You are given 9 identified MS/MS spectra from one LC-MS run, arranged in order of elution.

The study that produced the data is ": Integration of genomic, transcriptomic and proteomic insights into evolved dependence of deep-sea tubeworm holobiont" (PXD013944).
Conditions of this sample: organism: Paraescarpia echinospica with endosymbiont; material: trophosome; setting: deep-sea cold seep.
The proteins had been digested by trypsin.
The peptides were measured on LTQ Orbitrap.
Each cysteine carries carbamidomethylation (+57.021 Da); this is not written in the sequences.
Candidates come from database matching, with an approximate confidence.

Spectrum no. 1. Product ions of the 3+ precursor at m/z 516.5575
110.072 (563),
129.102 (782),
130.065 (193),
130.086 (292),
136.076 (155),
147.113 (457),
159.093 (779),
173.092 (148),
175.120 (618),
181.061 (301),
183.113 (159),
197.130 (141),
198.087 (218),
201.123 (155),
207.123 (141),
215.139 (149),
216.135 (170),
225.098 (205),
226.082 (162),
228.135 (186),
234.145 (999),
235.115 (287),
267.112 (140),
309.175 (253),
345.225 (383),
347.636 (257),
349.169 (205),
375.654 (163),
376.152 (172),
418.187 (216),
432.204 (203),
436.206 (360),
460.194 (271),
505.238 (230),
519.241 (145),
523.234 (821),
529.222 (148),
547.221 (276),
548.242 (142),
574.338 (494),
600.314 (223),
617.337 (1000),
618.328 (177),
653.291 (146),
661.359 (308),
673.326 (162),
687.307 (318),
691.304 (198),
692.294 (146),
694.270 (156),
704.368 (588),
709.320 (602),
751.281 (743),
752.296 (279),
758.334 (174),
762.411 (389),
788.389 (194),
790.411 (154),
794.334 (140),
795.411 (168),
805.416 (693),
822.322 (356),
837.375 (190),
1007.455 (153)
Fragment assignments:
- immonium H, 110.072
- y1-H2O, 129.102
- y1-NH3, 130.086
- y1, 147.113
- immonium W, 159.093
- y2-H2O, 216.135
- b2-H2O, 225.098
- b2-NH3, 226.082
- y2, 234.145
- b6-NH3^2, 347.636
- y3, 349.169
- b7-H2O^2, 375.654
- b7-NH3^2, 376.152
- y4-H2O, 418.187
- y4, 436.206
- b4-NH3, 460.194
- y5, 523.234
- b5-NH3, 547.221
- y12^2, 653.291
- y6-H2O, 691.304
- y6-NH3, 692.294
- b6-NH3, 694.270
- y6, 709.320
- b7-NH3, 751.281
- b8-NH3, 822.322
- y8, 837.375
Best candidate: QNPHSM[Oxidation]GAWSSDSK 99%

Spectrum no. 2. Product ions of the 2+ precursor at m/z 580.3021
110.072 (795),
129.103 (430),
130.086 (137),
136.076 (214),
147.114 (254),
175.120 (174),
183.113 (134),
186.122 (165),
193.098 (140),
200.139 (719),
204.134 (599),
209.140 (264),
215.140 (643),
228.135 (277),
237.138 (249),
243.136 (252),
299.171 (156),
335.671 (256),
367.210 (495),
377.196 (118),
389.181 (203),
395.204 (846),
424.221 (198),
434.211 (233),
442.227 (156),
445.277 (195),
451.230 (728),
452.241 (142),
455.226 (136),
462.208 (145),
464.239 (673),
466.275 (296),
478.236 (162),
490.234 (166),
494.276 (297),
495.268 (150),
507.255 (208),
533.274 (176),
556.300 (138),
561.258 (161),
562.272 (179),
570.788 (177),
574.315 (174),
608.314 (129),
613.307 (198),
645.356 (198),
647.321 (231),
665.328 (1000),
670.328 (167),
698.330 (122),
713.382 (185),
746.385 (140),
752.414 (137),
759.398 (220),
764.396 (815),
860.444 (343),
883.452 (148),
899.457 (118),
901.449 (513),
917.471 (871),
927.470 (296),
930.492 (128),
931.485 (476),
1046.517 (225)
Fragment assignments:
- y1-H2O, 129.103
- y1-NH3, 130.086
- y1, 147.114
- a2, 215.140
- b2, 243.136
- y4, 445.277
- y5-H2O, 556.300
- y5, 574.315
- y6, 645.356
- y7, 759.398
- y8, 860.444
- y9-H2O, 899.457
- y9, 917.471
- y10, 1046.517
Best candidate: LEGTNAEQGLK 98%

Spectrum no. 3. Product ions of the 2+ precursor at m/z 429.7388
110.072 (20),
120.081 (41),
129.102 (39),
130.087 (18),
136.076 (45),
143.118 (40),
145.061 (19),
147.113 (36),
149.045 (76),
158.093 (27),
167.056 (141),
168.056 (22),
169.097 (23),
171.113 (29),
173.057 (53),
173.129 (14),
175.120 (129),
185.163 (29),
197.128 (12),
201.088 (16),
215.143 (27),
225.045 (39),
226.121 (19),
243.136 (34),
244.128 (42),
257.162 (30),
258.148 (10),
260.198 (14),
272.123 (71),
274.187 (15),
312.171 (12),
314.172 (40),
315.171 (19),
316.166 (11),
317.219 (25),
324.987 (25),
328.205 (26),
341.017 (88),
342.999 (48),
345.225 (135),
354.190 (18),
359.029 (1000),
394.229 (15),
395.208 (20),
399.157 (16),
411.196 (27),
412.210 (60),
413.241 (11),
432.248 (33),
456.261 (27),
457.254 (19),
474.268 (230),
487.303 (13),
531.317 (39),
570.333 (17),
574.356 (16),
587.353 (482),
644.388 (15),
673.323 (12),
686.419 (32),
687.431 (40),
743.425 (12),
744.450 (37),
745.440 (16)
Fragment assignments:
- a2, 145.061
- y1-NH3, 158.093
- b2, 173.057
- y1, 175.120
- a3, 244.128
- y2-NH3, 257.162
- b3, 272.123
- y2, 274.187
- int(LEA), 314.172
- y3, 345.225
- int(VLEA), 413.241
- y4-H2O, 456.261
- y4, 474.268
- y5, 587.353
- y6, 686.419
Best candidate: DGVLEAVR 99%

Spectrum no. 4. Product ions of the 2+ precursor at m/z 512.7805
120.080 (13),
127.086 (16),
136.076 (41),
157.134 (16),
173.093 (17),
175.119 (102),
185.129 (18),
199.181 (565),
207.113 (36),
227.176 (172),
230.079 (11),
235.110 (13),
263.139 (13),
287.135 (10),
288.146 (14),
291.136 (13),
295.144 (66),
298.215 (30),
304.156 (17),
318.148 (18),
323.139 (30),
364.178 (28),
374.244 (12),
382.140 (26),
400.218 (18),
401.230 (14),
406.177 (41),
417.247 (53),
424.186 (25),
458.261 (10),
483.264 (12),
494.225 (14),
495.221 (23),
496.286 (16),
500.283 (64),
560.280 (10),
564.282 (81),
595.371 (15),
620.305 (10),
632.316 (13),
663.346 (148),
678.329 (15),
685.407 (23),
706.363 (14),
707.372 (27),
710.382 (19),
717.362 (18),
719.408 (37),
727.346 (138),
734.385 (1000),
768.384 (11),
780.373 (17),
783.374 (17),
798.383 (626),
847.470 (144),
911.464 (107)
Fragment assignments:
- immonium Y, 136.076
- int(IA-CO), 157.134
- y1, 175.119
- int(IA), 185.129
- a2, 199.181
- int(AY-CO), 207.113
- b2, 227.176
- int(AY), 235.110
- y2-NH3, 287.135
- b3, 298.215
- y5^2, 364.178
- y3-NH3, 400.218
- y3, 417.247
- y4-CH4SO, 500.283
- y4, 564.282
- y5-CH4SO, 663.346
- y5, 727.346
- y6-CH4SO, 734.385
- y6-H2O, 780.373
- y6, 798.383
- y7-CH4SO, 847.470
- y7, 911.464
Best candidate: IIAYM[Oxidation]IER 99%

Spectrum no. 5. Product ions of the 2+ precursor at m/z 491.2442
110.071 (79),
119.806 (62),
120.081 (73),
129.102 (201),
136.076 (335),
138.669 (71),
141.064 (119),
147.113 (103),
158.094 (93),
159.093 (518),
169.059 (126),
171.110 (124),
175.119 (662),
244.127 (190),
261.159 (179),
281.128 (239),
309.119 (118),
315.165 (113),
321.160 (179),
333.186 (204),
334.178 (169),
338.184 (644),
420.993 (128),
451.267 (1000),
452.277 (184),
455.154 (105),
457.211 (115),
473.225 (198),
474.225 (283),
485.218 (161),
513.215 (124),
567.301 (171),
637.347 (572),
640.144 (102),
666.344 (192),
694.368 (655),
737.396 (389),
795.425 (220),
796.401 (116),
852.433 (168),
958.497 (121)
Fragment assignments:
- immonium Y, 136.076
- y1-NH3, 158.094
- immonium W, 159.093
- b2-H2O, 169.059
- y1, 175.119
- y2-NH3, 321.160
- y2, 338.184
- y3, 451.267
- b5-H2O, 513.215
- y4, 637.347
- y5, 694.368
- y6, 795.425
- y7, 852.433
Best candidate: EGTGWLYR 99%

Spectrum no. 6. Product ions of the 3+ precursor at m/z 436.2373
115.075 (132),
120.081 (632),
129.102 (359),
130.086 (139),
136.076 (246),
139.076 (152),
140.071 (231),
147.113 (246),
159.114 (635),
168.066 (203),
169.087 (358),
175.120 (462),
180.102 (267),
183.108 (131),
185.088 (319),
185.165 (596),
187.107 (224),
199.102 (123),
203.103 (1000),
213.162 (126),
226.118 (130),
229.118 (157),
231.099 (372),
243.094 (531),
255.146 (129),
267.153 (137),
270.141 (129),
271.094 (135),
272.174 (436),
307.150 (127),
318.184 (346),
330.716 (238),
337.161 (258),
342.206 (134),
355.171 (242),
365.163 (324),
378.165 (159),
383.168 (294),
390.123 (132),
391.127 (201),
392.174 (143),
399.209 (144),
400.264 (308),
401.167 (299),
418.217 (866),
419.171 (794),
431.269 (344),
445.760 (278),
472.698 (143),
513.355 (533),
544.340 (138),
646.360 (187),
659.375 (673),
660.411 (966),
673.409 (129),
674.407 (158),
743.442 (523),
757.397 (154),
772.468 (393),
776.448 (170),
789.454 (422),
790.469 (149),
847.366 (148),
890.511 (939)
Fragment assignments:
- immonium F, 120.081
- y1, 175.120
- a2, 203.103
- b2, 231.099
- y2-NH3, 255.146
- y2, 272.174
- y5^2, 330.716
- int(TEF), 378.165
- y3, 400.264
- y7^2, 445.760
- y4, 513.355
- y5, 660.411
- y6, 789.454
- y7, 890.511
Best candidate: TESVTEFLKPR 90%

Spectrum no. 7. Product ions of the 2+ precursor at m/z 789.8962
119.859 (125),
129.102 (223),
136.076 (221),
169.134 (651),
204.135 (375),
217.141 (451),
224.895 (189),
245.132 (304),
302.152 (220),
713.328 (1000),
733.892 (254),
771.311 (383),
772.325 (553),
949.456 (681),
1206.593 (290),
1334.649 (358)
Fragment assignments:
- y1-H2O, 129.102
- immonium Y, 136.076
- y2, 204.135
- b2, 245.132
- b3, 302.152
- y7, 713.328
- y9, 949.456
- y12, 1206.593
- y14, 1334.649
Best candidate: LMGASGIHVGTMGYGK 90%

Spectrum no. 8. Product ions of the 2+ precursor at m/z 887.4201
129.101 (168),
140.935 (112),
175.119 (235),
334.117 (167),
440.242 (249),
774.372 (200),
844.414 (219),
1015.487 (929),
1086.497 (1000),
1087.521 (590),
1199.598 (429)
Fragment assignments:
- y1, 175.119
- y4, 440.242
- y8, 844.414
- y10, 1015.487
- y11, 1086.497
- y12, 1199.598
Best candidate: AAVSDMLAGNAFGEAGHR 90%

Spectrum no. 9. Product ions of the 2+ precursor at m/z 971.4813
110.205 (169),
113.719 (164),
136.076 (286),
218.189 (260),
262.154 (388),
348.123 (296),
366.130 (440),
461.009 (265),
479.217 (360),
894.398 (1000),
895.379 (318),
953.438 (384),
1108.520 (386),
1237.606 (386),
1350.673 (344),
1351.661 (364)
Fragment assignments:
- immonium Y, 136.076
- y2, 262.154
- b3-H2O, 348.123
- b3, 366.130
- b4, 479.217
- y7, 894.398
- y9, 1108.520
- y11, 1350.673
Best candidate: DSYLILETLPQEYDSR 90%